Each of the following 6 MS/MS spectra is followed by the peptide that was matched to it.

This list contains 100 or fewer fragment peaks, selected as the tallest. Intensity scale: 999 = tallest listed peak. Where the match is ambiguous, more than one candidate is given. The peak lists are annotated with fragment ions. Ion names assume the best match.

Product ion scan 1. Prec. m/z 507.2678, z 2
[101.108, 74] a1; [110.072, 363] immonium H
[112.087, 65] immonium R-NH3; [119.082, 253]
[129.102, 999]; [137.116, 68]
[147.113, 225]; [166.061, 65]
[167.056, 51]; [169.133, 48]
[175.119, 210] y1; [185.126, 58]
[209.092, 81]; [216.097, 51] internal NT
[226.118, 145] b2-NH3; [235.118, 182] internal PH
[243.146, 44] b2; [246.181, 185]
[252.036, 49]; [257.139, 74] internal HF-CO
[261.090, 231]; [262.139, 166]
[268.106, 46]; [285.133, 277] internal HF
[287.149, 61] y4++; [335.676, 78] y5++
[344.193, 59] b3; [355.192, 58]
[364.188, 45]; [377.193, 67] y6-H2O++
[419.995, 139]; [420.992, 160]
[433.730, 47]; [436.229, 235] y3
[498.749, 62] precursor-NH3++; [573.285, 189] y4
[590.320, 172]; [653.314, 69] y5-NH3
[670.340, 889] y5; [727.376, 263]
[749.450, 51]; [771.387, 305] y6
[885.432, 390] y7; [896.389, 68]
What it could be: {"KNTPHFNR": "99%"}
Modifications: none
Formula: C44H68N16O12
Error: +0.8 ppm
Protein: Ribosomal RNA processing protein 1 homolog B (RRP1B, Q14684)
Observed mass: 1012.521 Da
Order taken from the database: F6-N7

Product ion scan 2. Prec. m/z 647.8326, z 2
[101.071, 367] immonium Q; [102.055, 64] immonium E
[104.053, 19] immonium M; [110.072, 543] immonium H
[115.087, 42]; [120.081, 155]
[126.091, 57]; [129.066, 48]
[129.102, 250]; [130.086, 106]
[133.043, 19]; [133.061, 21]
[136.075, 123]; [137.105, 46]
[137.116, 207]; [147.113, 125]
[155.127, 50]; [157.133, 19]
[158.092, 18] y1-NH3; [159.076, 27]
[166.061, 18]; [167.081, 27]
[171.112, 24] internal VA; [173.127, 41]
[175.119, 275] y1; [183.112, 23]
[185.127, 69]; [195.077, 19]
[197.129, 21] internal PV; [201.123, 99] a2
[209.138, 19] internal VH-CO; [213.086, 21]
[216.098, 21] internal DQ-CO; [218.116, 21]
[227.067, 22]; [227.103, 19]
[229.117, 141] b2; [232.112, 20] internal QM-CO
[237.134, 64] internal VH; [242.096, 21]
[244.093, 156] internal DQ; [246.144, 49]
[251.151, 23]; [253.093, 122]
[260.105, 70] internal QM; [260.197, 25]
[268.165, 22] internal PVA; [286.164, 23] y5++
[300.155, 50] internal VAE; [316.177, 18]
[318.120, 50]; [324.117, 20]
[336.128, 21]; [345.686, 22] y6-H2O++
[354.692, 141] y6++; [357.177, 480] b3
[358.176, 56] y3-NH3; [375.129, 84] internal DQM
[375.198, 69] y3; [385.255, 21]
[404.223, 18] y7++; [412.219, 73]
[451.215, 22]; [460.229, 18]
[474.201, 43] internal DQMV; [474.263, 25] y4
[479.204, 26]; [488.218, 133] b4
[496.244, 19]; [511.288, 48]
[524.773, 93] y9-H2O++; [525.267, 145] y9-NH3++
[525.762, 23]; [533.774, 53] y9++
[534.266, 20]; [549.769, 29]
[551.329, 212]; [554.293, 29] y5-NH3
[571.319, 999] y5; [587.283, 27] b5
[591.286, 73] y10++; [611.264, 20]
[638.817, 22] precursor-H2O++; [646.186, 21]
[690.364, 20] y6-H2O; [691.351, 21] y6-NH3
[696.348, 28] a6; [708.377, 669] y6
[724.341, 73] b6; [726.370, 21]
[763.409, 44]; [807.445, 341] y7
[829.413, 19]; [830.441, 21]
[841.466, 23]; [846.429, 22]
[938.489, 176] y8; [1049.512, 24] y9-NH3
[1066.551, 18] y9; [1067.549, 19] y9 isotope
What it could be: {"LDQMVHPVAER": "99%"}
Modifications: none
Formula: C55H91N17O17S
Error: +0.5 ppm
Protein: RNA polymerase I-specific transcription initiation factor RRN3 (RRN3, Q9NYV6)
Observed mass: 1293.651 Da
Order taken from the database: A9-E10

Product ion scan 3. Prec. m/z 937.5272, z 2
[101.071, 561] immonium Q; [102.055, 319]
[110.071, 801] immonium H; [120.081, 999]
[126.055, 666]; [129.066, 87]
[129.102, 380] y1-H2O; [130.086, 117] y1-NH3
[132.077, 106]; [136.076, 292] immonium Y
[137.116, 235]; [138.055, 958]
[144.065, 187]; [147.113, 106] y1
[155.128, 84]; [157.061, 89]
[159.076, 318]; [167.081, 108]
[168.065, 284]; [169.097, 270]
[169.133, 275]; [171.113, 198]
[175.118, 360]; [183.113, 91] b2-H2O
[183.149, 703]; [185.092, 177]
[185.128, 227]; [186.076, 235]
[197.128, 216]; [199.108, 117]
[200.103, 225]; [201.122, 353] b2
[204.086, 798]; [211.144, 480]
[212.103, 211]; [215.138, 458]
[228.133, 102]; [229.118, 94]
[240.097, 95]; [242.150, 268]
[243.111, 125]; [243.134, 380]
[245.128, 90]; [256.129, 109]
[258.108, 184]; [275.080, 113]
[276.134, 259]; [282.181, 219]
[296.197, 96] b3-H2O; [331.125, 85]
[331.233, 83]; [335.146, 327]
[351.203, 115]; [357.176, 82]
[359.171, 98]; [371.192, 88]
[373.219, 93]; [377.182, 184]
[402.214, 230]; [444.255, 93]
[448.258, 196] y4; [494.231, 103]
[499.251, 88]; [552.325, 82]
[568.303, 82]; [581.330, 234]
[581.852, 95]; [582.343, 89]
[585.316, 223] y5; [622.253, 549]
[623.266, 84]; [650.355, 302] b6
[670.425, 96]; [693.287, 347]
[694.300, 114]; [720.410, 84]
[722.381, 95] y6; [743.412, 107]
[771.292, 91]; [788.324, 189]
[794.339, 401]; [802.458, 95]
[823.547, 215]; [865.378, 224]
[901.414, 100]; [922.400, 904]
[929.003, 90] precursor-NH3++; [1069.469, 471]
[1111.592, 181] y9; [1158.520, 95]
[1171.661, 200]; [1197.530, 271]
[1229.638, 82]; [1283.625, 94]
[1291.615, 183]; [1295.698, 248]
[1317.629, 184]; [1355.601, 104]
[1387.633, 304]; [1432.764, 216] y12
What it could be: {"ISLQHALYLLHHGMLK": "90%"}
Modifications: none
Formula: C87H140N24O20S
Error: +0.1 ppm
Protein: TATA box-binding protein-associated factor RNA polymerase I subunit A (TAF1A, Q15573)
Observed mass: 1873.040 Da
Order taken from the database: I1-S2, L3-Q4, H5-A6, Y8-L10, G13-L15

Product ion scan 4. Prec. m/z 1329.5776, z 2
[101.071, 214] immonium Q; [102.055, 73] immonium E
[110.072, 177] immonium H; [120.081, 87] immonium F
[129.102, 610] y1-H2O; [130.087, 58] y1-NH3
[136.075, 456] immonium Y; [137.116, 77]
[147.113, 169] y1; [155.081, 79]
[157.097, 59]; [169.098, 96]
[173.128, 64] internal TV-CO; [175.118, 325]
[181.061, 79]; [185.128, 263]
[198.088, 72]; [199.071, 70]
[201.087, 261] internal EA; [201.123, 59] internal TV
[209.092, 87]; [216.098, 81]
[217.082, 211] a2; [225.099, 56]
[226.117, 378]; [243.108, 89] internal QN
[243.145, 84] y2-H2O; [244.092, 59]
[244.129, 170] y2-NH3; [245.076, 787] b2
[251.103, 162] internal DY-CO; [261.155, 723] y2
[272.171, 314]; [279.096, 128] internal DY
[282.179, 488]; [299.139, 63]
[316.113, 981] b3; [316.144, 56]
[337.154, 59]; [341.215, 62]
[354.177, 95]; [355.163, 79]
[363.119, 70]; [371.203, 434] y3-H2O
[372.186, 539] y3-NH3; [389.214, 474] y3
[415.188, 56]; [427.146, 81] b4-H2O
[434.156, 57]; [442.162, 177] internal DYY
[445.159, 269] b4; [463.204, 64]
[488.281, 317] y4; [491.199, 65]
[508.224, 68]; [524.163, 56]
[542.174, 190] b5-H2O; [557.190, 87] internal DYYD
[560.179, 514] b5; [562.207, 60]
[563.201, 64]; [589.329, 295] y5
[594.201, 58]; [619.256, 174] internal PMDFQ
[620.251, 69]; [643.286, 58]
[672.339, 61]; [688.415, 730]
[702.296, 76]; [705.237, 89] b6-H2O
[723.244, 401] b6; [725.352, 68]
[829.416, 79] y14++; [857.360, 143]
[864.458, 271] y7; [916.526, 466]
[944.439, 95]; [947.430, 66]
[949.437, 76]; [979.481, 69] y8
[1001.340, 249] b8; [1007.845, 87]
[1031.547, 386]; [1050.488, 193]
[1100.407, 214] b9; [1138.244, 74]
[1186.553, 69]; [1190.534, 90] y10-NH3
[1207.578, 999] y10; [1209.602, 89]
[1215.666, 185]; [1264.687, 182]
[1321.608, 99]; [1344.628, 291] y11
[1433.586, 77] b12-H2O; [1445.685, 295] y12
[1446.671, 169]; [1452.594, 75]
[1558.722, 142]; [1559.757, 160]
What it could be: {"DEAEDYYDVITHPMDFQTVQNK": "90%"}
Modifications: none
Formula: C116H168N28O42S
Error: -7.0 ppm
Protein: Tyrosine-protein kinase BAZ1B (BAZ1B, Q9UIG0)
Observed mass: 2657.141 Da
Order taken from the database: D1-E2, Y7-D8, P13-M14, F16-Q17

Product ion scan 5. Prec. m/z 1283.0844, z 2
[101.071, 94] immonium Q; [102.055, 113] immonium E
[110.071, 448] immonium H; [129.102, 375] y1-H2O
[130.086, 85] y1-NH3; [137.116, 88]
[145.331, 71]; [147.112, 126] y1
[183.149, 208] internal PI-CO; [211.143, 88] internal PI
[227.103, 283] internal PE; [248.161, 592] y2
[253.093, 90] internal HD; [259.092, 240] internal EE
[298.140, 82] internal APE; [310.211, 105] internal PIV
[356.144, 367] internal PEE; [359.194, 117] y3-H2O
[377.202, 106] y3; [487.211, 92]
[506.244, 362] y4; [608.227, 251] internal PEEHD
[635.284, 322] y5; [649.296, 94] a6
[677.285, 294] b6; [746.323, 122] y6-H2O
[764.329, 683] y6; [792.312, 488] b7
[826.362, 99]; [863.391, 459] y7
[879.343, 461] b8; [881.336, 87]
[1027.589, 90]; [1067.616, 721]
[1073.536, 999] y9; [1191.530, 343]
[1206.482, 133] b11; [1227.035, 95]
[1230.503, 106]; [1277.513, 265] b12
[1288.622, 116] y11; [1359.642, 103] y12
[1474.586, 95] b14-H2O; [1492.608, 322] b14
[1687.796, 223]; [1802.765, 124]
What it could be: {"(ac)-AAPEEHDSPTEASQPIVEEEETK": "90%"}
Modifications: acetylation on the N-terminus
Formula: C107H165N27O46
Error: +5.5 ppm
Protein: Probable ATP-dependent RNA helicase DDX47 (DDX47, Q9H0S4)
Observed mass: 2564.154 Da
Order taken from the database: A1-H6, P9-E11, S13-Q14, P15-I16

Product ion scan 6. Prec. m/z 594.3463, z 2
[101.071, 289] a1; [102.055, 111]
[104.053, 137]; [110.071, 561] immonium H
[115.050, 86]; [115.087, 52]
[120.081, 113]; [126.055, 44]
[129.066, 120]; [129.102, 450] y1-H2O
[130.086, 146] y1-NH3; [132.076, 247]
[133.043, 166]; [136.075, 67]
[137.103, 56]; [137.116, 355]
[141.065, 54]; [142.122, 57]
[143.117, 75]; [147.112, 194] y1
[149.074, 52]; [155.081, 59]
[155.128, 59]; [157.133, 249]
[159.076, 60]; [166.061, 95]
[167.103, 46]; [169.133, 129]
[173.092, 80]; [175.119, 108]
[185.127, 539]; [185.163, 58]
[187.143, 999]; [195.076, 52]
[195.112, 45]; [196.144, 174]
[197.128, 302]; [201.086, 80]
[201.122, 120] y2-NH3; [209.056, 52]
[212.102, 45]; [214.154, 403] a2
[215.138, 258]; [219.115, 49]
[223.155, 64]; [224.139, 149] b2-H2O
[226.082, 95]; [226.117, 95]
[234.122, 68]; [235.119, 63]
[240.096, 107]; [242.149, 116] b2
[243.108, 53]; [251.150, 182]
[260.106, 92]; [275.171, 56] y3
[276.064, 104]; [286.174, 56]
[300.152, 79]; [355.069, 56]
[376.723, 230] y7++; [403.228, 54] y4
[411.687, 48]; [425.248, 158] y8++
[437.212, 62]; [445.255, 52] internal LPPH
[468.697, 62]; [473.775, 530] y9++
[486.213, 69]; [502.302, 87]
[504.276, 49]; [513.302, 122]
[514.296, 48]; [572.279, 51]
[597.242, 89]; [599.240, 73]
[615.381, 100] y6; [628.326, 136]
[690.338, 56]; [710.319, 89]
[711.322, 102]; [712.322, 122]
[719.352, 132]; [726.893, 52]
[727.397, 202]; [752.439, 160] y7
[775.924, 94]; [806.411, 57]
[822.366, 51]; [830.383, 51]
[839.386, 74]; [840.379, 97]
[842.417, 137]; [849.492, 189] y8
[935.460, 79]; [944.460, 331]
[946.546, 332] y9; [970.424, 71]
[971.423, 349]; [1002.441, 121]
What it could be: {"QLPPHLVQGAK": "99%"}
Modifications: none
Formula: C54H90N16O14
Error: -3.5 ppm
Protein: Lysine-specific demethylase PHF2 (PHF2, O75151)
Observed mass: 1186.678 Da
Order taken from the database: Q1-L2, L6-V7, G9-A10

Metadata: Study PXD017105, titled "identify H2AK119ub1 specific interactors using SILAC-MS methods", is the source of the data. This one is from Homo sapiens. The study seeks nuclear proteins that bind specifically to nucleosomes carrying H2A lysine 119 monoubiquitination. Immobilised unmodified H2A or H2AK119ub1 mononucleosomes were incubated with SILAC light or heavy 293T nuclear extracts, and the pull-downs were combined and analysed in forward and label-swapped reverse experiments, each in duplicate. Sample details: strain: HEK293T; material: nuclear extract pull-down; extract: mononucleosome pull-down, in-gel digest; bait: H2AK119ub1 mononucleosome and unmodified H2A mononucleosome mixed. Proteins were cut into peptides with trypsin. The peptide ions were fragmented by HCD; the mass spectrometer was Q Exactive.